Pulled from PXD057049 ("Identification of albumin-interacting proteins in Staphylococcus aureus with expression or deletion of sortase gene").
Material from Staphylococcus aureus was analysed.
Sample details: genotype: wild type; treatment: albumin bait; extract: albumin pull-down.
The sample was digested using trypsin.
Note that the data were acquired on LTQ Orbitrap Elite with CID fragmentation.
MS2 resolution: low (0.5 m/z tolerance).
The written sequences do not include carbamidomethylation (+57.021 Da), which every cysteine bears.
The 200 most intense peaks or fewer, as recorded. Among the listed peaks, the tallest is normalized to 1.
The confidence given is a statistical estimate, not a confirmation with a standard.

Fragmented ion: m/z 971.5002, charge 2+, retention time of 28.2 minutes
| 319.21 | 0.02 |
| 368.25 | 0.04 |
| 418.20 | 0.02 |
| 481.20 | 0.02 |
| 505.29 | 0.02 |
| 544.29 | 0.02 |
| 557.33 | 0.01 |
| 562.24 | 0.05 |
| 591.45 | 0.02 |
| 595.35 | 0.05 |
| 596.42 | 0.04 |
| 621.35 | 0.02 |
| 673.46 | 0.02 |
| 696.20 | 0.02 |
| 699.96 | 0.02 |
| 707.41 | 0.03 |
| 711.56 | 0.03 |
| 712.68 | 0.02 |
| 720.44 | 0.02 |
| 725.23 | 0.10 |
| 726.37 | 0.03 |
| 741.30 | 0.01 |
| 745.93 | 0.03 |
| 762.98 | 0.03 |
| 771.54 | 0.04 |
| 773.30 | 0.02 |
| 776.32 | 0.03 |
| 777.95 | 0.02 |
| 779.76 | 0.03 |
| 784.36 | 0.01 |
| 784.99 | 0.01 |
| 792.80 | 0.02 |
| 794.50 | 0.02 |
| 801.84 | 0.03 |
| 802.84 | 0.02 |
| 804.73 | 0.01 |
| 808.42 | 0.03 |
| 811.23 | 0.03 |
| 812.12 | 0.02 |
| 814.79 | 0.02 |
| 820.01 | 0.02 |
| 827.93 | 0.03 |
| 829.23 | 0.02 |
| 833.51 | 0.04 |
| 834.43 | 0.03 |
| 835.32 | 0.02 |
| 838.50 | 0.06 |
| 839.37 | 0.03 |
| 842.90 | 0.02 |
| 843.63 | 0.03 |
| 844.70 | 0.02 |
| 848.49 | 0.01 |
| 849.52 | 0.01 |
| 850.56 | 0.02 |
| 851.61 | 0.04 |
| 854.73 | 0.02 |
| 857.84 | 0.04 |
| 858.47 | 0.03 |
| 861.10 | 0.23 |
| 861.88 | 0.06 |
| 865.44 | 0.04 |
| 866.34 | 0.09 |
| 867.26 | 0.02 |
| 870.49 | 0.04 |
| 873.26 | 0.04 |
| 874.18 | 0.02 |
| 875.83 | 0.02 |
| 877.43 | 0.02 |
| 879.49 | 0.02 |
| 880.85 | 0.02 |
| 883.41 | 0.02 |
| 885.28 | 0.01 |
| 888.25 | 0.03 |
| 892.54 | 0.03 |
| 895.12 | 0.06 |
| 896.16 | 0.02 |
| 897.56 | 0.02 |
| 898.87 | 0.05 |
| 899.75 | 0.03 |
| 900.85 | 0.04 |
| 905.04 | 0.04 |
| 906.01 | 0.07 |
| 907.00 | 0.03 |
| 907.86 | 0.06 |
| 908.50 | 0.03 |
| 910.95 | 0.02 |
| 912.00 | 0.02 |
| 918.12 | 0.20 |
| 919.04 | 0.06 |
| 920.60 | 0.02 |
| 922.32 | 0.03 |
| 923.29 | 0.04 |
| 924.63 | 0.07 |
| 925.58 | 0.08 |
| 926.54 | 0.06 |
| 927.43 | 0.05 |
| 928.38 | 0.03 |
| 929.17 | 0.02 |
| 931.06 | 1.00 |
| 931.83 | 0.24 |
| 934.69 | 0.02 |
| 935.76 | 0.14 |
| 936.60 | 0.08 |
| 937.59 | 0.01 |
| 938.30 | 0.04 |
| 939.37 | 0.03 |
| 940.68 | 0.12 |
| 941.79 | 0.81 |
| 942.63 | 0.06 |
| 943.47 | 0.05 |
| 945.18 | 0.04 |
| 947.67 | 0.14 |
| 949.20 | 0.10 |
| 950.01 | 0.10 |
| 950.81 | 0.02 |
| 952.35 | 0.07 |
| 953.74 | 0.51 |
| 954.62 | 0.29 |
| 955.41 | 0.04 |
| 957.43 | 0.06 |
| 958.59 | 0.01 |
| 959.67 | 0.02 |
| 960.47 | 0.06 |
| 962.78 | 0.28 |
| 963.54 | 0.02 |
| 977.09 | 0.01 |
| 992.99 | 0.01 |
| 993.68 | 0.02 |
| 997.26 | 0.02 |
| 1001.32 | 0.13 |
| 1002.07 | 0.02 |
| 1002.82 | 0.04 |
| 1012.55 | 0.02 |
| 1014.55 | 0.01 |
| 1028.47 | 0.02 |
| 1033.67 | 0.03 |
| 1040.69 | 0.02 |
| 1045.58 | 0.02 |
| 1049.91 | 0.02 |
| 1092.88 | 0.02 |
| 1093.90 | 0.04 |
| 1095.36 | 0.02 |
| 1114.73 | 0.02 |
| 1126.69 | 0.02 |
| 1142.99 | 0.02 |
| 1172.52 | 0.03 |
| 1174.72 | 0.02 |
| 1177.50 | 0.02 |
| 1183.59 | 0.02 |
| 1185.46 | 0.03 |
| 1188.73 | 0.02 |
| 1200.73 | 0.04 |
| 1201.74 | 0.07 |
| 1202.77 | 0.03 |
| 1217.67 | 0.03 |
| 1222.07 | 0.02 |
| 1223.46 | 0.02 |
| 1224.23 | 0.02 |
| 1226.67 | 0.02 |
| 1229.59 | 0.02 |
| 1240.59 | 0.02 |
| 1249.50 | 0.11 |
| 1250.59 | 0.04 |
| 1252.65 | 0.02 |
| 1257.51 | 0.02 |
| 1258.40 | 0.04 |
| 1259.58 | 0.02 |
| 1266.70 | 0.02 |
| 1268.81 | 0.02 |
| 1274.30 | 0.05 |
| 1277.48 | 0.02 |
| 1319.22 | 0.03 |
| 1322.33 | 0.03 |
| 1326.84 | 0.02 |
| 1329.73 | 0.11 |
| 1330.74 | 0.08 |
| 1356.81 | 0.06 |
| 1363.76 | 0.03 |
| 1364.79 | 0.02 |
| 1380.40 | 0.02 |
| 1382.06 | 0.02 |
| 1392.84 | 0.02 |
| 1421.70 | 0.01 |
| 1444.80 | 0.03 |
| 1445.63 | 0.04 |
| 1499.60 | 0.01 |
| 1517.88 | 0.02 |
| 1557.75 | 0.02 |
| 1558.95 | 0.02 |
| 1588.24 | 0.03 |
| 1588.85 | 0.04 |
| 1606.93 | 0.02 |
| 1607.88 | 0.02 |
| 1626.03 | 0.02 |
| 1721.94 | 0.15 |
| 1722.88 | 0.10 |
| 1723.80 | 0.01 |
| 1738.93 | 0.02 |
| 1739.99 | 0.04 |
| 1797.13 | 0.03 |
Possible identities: {"QQQIDKSIYLYGSVN(deam)GK": "good"}
Modified residues: deamidation on N15; Calculated monoisotopic mass: 1940.9844 Da; Precursor mass error: +0.8 ppm; Bonds covered: 10 of 16; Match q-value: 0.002; Observed mass: 1940.986 Da; Stretches of unproven order: Q1-I4, S7-I8, S13-V14, G16-K17
Explained peaks: 319.21 [y3]; 368.25 [b3-NH3]; 505.29 [y5]; 562.24 [y6]; 595.35 [b5-H2O]; 725.23 [y7]; 726.37 [y7 isotope]; 838.50 [y8]; 839.37 [y8 isotope]; 861.10 [b15-H2O^2]; 941.79 [b8]; 942.63 [b8 isotope]; 962.78 [precursor-H2O^2]; 1001.32 [y9]; 1183.59 [y11-H2O]; 1200.73 [b10-NH3]; 1201.74 [y11]; 1202.77 [y11 isotope]; 1217.67 [b10]; 1329.73 [y12]; 1330.74 [y12 isotope]; 1363.76 [b11-NH3]; 1364.79 [b11-NH3 isotope]; 1444.80 [y13]; 1606.93 [b14-NH3]; 1607.88 [b14-NH3 isotope]; 1721.94 [b15-NH3]; 1722.88 [b15-NH3 isotope]; 1738.93 [b15]